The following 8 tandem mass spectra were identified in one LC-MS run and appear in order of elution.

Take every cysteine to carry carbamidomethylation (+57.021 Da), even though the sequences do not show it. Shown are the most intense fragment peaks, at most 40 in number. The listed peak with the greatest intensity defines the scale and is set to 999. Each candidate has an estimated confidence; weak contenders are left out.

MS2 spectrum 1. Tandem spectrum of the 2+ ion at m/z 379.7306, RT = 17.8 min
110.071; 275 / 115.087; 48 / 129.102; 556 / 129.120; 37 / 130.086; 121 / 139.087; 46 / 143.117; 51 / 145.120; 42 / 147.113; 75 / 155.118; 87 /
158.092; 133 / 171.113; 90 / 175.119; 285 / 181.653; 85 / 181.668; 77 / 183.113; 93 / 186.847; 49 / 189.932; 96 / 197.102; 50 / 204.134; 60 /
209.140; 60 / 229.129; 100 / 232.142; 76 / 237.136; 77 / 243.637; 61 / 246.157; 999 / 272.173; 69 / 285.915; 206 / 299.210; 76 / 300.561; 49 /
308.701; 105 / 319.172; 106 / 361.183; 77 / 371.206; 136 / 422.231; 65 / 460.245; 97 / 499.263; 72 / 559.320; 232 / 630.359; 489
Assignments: 143.117 int AV-CO | 158.092 y1-NH3 | 171.113 int AV | 175.119 y1 | 183.113 b2-NH3 | 229.129 y2-NH3 | 246.157 y2 | 299.210 b3 | 361.183 y3 | 460.245 y4 | 559.320 y5 | 630.359 y6
What it could be:
  KAVVDAR: 99%

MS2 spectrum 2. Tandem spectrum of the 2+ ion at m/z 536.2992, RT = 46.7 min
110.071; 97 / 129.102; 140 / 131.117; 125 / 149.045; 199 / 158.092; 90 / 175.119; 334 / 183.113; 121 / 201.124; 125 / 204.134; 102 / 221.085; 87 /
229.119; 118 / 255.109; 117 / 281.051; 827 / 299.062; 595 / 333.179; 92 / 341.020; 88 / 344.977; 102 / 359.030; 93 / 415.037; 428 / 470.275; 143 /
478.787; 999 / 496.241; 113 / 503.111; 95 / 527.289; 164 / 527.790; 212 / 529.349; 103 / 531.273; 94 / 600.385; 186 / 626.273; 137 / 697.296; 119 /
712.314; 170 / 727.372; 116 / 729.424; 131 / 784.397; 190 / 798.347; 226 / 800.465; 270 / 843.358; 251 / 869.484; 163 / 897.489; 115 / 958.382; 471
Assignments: 158.092 y1-NH3 | 175.119 y1 | 255.109 b2-NH3 | 470.275 y9-NH3²⁺ | 478.787 y9²⁺ | 527.289 p-H2O²⁺ | 527.790 p-NH3²⁺ | 529.349 y5 | 600.385 y6 | 727.372 b7 | 729.424 y7 | 784.397 b8 | 800.465 y8 | 869.484 a9 | 897.489 b9
What it could be:
  DRAEAIAGLR: 99%
Probably co-isolated: IDMSEYGEK, charge 2, m/z 536.24; its peaks: 229.119 b2 | 333.179 y3 | 496.241 y4 | 712.314 y6 | 843.358 y7 | 958.382 y8

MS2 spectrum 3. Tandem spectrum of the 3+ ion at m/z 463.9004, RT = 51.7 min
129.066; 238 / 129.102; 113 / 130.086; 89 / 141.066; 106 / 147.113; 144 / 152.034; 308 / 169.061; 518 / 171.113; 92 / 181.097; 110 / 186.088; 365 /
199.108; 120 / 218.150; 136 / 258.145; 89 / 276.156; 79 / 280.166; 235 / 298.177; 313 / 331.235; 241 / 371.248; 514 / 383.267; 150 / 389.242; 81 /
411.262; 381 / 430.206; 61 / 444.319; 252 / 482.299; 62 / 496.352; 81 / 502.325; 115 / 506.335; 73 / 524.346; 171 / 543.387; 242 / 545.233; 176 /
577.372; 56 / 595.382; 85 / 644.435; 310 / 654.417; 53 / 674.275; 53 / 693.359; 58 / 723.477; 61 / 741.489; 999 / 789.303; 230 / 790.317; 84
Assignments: 129.102 y1-H2O | 130.086 y1-NH3 | 147.113 y1 | 258.145 y2-H2O | 276.156 y2 | 389.242 y3 | 430.206 b4 | 502.325 y4 | 545.233 b5 | 674.275 b6 | 789.303 b7
What it could be:
  GRTDDEDVLLEK: 90%
Probably co-isolated: GQPTVILAK, charge 2, m/z 463.79; its peaks: 186.088 b2 | 218.150 y2 | 331.235 y3 | 444.319 y4 | 543.387 y5 | 644.435 y6 | 741.489 y7

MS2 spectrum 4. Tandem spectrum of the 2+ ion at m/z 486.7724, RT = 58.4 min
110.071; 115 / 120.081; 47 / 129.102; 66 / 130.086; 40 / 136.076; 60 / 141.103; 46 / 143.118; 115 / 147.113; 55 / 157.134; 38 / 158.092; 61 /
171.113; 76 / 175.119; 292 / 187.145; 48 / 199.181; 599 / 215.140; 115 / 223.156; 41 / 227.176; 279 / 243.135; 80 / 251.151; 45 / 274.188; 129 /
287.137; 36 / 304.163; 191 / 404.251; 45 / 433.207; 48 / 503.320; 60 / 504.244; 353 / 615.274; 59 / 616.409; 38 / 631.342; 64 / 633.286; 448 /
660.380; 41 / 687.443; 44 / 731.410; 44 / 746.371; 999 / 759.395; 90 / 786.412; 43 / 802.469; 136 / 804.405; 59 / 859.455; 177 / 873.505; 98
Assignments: 158.092 y1-NH3 | 175.119 y1 | 199.181 a2 | 215.140 int LE-CO | 227.176 b2 | 243.135 int LE | 287.137 y2-NH3 | 304.163 y2 | 433.207 y3 | 504.244 y4 | 615.274 y5-H2O | 633.286 y5 | 746.371 y6 | 859.455 y7
What it could be:
  LLLEAEER: 99%
Probably co-isolated: VADAIVSAVK, charge 2, m/z 486.79; its peaks: 147.113 y1 | 171.113 b2 | 404.251 y4 | 503.320 y5 | 616.409 y6 | 687.443 y7 | 802.469 y8 | 873.505 y9

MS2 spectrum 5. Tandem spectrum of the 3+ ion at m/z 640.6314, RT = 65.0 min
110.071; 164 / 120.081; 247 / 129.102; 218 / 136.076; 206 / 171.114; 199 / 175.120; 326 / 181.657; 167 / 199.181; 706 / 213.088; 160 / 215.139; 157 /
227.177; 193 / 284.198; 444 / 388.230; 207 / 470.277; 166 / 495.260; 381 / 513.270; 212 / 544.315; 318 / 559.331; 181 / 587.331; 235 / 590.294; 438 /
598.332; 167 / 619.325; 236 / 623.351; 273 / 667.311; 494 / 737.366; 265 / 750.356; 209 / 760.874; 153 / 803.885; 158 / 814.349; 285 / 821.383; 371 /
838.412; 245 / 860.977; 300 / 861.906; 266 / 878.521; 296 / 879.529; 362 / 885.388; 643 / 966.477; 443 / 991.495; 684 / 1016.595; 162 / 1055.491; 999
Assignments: 120.081 imm. F | 136.076 imm. Y | 171.114 a2 | 175.120 y1 | 388.230 y4 | 590.294 y6 | 737.366 y7 | 803.885 y15²⁺ | 821.383 y8-NH3 | 838.412 y8 | 966.477 y10
What it could be:
  TPDSFYDKGATFSDAAAR: 90%

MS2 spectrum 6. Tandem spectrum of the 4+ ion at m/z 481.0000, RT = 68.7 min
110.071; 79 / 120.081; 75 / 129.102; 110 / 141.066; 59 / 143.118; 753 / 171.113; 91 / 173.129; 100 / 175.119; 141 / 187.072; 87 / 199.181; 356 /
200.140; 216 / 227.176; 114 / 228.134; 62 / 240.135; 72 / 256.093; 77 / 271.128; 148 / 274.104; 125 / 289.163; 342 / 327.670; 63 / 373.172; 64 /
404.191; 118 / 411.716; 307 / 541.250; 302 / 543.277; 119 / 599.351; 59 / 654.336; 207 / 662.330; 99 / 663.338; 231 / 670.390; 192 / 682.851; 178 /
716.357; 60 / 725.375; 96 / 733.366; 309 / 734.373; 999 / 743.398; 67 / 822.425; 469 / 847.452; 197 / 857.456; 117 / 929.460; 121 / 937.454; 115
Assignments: 110.071 imm. H | 143.118 a2 | 171.113 b2 | 175.119 y1 | 187.072 int AD | 256.093 int ADS-H2O | 271.128 y4²⁺ | 274.104 int ADS | 289.163 y2 | 327.670 y5²⁺ | 373.172 int EKD | 404.191 y3 | 411.716 y7²⁺ | 541.250 y4 | 654.336 y5 | 682.851 y12²⁺ | 725.375 y6 | 822.425 y7 | 937.454 y8
What it could be:
  GIADSLGLEKDPAIHDNR: 99%

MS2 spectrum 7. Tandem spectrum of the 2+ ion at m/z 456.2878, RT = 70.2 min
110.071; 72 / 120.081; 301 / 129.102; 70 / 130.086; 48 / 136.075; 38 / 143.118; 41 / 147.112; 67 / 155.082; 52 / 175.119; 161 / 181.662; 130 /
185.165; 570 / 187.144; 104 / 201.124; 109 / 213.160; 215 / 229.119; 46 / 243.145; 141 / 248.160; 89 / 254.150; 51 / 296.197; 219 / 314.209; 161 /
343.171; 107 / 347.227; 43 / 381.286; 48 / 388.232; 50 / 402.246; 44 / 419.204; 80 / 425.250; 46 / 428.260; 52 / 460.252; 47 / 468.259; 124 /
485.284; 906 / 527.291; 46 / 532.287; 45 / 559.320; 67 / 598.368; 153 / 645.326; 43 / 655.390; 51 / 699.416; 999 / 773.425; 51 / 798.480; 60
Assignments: 155.082 int PG | 175.119 y1 | 185.165 a2 | 201.124 int VT | 213.160 b2 | 243.145 y5²⁺ | 254.150 int PGV | 296.197 b3-H2O | 314.209 b3 | 388.232 y4 | 468.259 y5-NH3 | 485.284 y5 | 598.368 y6 | 699.416 y7 | 798.480 y8
What it could be:
  LVTLPGVGR: 99%

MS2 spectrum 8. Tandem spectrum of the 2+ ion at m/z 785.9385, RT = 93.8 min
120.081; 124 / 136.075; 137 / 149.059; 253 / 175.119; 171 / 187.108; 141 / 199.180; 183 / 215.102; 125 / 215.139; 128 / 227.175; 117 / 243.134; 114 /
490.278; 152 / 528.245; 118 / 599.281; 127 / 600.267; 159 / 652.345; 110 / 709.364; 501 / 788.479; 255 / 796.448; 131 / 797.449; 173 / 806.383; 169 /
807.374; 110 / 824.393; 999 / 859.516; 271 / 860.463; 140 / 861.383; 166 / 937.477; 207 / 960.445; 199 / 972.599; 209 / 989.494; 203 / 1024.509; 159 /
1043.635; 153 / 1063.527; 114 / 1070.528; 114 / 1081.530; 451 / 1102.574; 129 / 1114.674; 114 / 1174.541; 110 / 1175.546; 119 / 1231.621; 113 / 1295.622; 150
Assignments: 175.119 y1 | 199.180 a2 | 227.175 b2 | 860.463 y8 | 989.494 y9 | 1102.574 y10 | 1231.621 y11
What it could be:
  LILEIEGETVVEAR: 90%
Probably co-isolated: LENNEFNVVDVGSLNGTYVNR, charge 3, m/z 785.05; its peaks: 243.134 b2 | 600.267 b5 | 652.345 y5 | 709.364 y6 | 960.445 b8 | 1174.541 b10

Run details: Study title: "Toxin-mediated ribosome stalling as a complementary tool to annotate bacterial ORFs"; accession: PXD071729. This one is from Mycobacterium tuberculosis H37Rv. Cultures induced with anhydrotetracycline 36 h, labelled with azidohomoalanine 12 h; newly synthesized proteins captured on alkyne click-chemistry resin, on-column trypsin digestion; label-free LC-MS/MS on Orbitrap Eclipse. Digestion enzyme: trypsin. Data acquired on Orbitrap Eclipse.